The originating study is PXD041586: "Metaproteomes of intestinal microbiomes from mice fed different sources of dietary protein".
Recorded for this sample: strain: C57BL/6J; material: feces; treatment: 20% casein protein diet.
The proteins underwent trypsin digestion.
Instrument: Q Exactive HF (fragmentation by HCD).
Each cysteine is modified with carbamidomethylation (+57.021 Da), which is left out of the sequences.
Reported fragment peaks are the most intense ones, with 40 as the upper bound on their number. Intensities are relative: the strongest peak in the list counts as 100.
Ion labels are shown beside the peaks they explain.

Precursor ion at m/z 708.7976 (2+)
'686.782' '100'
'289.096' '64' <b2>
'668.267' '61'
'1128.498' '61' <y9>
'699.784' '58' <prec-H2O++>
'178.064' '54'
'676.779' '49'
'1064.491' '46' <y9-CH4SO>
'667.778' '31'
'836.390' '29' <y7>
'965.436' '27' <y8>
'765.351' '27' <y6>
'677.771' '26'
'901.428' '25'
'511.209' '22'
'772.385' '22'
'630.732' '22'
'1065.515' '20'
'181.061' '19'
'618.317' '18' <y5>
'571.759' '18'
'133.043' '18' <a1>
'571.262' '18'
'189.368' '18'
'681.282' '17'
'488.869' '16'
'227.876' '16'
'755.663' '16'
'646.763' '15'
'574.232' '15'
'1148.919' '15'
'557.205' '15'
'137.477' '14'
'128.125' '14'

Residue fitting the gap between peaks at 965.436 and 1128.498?
The match is tyrosine (Y): gap 163.062, residue mass 163.063.

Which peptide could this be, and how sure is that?
CQYEAM[Oxidation]VETNR [0.99]

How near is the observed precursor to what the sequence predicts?
With a calculated m/z of 708.7978, the error comes to -0.2 ppm.

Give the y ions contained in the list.
y5, y6, y7, y8 and y9.